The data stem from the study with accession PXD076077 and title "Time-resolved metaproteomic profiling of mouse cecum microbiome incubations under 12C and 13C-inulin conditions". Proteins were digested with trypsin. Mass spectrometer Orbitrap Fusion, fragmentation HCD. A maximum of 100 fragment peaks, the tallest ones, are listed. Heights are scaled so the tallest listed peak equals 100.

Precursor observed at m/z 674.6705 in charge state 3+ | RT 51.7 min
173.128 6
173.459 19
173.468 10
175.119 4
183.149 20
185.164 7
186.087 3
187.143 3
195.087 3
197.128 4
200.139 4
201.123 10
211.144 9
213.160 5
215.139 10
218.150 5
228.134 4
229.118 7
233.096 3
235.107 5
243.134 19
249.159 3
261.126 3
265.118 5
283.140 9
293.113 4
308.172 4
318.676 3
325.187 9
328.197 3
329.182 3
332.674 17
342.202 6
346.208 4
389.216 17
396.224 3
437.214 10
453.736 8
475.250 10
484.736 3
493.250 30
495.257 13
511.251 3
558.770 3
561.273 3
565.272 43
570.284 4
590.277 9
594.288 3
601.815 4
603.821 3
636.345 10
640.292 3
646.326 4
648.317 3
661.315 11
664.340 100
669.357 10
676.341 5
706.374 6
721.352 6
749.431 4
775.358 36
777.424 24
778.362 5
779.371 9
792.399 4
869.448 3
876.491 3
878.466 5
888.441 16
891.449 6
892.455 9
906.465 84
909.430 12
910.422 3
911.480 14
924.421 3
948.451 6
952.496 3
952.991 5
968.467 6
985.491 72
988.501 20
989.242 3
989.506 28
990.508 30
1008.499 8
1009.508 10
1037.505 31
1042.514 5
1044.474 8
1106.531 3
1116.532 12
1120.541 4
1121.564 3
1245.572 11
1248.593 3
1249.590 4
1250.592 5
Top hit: HGLEQVIEMPLNADEQAK
ID confidence: 99%
Chemical formula: C86H140N24O30S
Calculated monoisotopic mass: 2020.9888 Da
Precursor error: +0.4 ppm
Explained intensity: 68%
Cleavages seen: 15 of 17
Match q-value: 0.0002
Precursor neutral mass: 2020.990 Da
Residues whose order the peaks leave open: H1-G2, A17-K18
Marked peaks:
* 218.150 = y2
* 346.208 = y3
* 475.250 = y4
* 590.277 = y5
* 661.315 = y6
* 775.358 = y7
* 888.441 = y8
* 985.491 = y9
* 493.250 = y9++
* 1116.532 = y10
* 558.770 = y10++
* 1245.572 = y11
* 195.087 = b2
* 308.172 = b3
* 437.214 = b4
* 565.272 = b5
* 283.140 = b5++
* 664.340 = b6
* 332.674 = b6++
* 777.424 = b7
* 389.216 = b7++
* 906.465 = b8
* 453.736 = b8++
* 1037.505 = b9
* 200.139 = y2-H2O
* 201.123 = y2-NH3
* 328.197 = y3-H2O
* 329.182 = y3-NH3
* 968.467 = y9-NH3
* 484.736 = y9-NH3++
* 646.326 = b6-H2O
* 636.345 = a6
* 749.431 = a7
* 878.466 = a8
* 1009.508 = a9
* 183.149 = PL-CO internal
* 185.164 = VI-CO internal
* 186.087 = NA internal
* 211.144 = PL internal
* 213.160 = VI internal
* 215.139 = LE-CO internal
* 228.134 = QV internal
* 243.134 = LE internal
* 325.187 = PLN internal
* 342.202 = VIE internal
* 396.224 = PLNA internal
* 511.251 = PLNAD internal
* 640.292 = PLNADE internal